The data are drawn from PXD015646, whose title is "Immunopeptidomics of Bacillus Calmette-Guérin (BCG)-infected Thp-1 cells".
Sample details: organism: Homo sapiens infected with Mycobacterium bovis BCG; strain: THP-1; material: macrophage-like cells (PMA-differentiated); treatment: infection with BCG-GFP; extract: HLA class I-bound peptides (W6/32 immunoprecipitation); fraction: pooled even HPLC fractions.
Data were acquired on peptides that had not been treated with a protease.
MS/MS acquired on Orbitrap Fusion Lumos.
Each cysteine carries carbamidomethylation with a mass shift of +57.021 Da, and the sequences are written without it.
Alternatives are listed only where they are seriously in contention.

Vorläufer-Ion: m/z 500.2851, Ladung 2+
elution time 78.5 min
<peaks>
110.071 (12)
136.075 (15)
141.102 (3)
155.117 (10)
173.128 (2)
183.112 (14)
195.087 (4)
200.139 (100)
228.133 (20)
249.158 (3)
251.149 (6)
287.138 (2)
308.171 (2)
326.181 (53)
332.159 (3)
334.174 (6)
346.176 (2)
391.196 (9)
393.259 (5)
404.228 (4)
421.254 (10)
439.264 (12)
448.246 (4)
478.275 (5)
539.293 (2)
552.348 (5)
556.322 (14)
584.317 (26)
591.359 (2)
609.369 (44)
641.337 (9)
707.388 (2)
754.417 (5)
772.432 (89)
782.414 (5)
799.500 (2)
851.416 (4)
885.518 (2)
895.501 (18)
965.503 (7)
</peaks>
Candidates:
1. NLYGLLHGL (0.99)
PTMs: none | Protein match: Rho guanine nucleotide exchange factor 2 (ARHGEF2, Q92974) | Location: 744-752 | Neutral mass: 998.556 Da | Residues whose order the peaks leave open: H7-L9
Explained peaks:
imm(H)	110.071
imm(Y)	136.075
int. HG	195.087
a2	200.139
b2	228.133
int. LH	251.149
y3-H2O	308.171
y3	326.181
int. LYG	334.174
b3	391.196
y4-H2O	421.254
y4	439.264
y5	552.348
y6	609.369
y7	772.432
y8	885.518